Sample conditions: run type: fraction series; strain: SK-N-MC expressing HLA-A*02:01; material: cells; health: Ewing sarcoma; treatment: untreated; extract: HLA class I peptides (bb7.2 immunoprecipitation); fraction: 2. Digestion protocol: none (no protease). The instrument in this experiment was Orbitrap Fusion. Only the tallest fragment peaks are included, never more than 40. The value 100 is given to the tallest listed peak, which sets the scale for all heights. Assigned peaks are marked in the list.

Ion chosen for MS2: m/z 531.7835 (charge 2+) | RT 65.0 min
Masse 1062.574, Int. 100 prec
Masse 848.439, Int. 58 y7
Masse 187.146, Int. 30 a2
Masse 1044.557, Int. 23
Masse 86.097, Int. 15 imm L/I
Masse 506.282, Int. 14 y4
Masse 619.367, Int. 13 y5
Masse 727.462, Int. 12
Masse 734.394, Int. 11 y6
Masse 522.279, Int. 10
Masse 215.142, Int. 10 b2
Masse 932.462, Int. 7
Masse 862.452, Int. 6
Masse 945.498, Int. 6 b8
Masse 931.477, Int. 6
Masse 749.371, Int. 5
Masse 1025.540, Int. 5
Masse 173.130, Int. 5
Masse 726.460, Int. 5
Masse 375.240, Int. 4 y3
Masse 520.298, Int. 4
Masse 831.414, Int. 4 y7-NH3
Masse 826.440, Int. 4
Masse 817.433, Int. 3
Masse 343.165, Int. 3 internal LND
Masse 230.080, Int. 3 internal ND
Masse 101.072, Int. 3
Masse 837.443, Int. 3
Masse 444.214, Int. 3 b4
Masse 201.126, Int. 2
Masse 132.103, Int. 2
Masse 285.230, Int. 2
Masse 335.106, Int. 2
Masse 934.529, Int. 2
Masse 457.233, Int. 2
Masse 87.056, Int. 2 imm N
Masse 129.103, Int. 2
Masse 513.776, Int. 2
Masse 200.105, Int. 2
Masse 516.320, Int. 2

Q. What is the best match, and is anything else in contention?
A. TLNDIMTRV, very strong, 98%

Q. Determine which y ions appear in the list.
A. y3, y4, y5, y6 and y7.

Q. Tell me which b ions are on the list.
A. b2, b4 and b8.

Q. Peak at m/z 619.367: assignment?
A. The peak at m/z 619.367 is the ion y5, which here means the last 5 residues (IMTRV), charge 1+.

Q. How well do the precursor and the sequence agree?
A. Error in ppm: -1.4 (calculated m/z 531.7842).